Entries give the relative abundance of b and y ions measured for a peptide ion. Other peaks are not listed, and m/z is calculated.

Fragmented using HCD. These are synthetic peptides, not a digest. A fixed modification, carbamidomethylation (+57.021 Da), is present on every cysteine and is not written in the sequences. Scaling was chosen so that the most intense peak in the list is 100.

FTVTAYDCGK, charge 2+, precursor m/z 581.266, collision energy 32
147.1128	3% "y1"
204.1343	5% "y2"
249.1234	36% "b2"
348.1918	1% "b3"
364.1649	41% "y3"
407.6736	1% "y7++"
449.2395	3% "b4"
479.1919	25% "y4"
642.2552	39% "y5"
713.2923	52% "y6"
814.3400	100% "y7"
913.4084	60% "y8"
1014.4561	13% "y9"

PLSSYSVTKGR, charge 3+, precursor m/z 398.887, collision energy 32
175.1190	15% "y1"
211.1441	14% "b2"
231.1452	8% "y4++"
232.1404	24% "y2"
280.6794	5% "y5++"
298.1761	8% "b3"
324.1954	15% "y6++"
360.2354	30% "y3"
385.2082	6% "b4"
405.7271	23% "y7++"
449.2431	15% "y8++"
461.2831	100% "y4"
492.7591	26% "y9++"
548.2715	3% "b5"
549.3011	6% "y10++"
560.3515	39% "y5"
635.3035	3% "b6"
647.3835	79% "y6"
810.4468	28% "y7"
897.4789	19% "y8"
984.5109	14% "y9"

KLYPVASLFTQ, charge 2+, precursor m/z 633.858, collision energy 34
147.0764	100% "y1"
242.1863	6% "b2"
248.1241	86% "y2"
380.2236	1% "b7++"
395.1925	9% "y3"
405.2496	24% "b3"
560.8237	2% "b10++"
595.3086	1% "y5"
601.3708	8% "b5"
666.3457	2% "y6"
672.4079	8% "b6"
759.4399	11% "b7"
862.4669	8% "y8"
872.5240	20% "b8"
1019.5924	14% "b9"
1025.5303	1% "y9"
1120.6401	5% "b10"

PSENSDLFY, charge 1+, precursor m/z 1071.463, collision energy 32
185.0921	16% "b2"
314.1347	24% "b3"
329.1496	5% "y2"
428.1776	32% "b4"
515.2096	23% "b5"
630.2366	100% "b6"
743.3206	24% "b7"
890.3890	7% "b8"

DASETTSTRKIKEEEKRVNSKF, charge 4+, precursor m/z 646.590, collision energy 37
166.0863	45% "y1"
187.0713	100% "b2"
274.1034	20% "b3"
294.1812	15% "y2"
381.2133	5% "y3"
403.1460	2% "b4"
439.7640	19% "y7++"
495.2562	2% "y4"
504.2853	5% "y8++"
568.8066	8% "y9++"
594.3246	2% "y5"
633.3279	15% "y10++"
660.3726	10% "y16+++"
694.0552	32% "y17+++"
697.3754	19% "y11++"
724.3730	4% "b13++"
727.7377	71% "y18+++"
750.4257	8% "y6"
770.7519	39% "y19+++"
799.7626	86% "y20+++"
806.7576	4% "b21+++"
853.4156	5% "b15++"
878.5207	12% "y7"
946.5392	5% "y15++"
990.0552	15% "y16++"
1007.5632	8% "y8"
1040.5791	16% "y17++"
1091.1029	18% "y18++"
1136.6058	10% "y9"
1265.6484	8% "y10"

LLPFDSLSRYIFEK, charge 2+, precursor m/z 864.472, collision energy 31
147.1128	7% "y1"
227.1754	5% "b2"
276.1554	6% "y2"
423.2238	9% "y3"
536.3079	2% "y4"
571.8138	3% "y9++"
629.3273	2% "y10++"
702.8615	2% "y11++"
751.3879	100% "y12++"
807.9299	5% "y13++"
855.4723	2% "y6"
942.5043	3% "y7"
1055.5884	2% "y8"
1142.6205	6% "y9"
1192.6361	1% "b10"
1257.6473	4% "y10"
1305.7201	3% "b11"
1404.7158	3% "y11"
1452.7886	2% "b12"
1501.7686	10% "y12"

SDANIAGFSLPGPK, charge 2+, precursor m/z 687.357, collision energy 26
203.0663	6% "b2"
244.1656	1% "y2"
274.1034	6% "b3"
301.1870	1% "y3"
388.1463	27% "b4"
398.2398	21% "y4"
501.2303	27% "b5"
511.3239	4% "y5"
572.2675	9% "b6"
598.3559	12% "y6"
629.2889	1% "b7"
745.4243	9% "y7"
776.3574	2% "b8"
802.4457	59% "y8"
873.4828	100% "y9"
986.5670	12% "y10"
1100.6099	4% "y11"

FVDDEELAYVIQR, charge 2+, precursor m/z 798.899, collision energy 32
175.1190	27% "y1"
247.1441	42% "b2"
303.1775	29% "y2"
362.1711	18% "b3"
416.2616	39% "y3"
477.1980	11% "b4"
515.3300	40% "y4"
606.2406	6% "b5"
678.3933	74% "y5"
735.2832	6% "b6"
749.4304	100% "y6"
848.3672	2% "b7"
862.5145	68% "y7"
919.4044	2% "b8"
991.5571	51% "y8"
1120.5997	29% "y9"
1235.6266	28% "y10"
1350.6536	99% "y11"
1449.7220	5% "y12"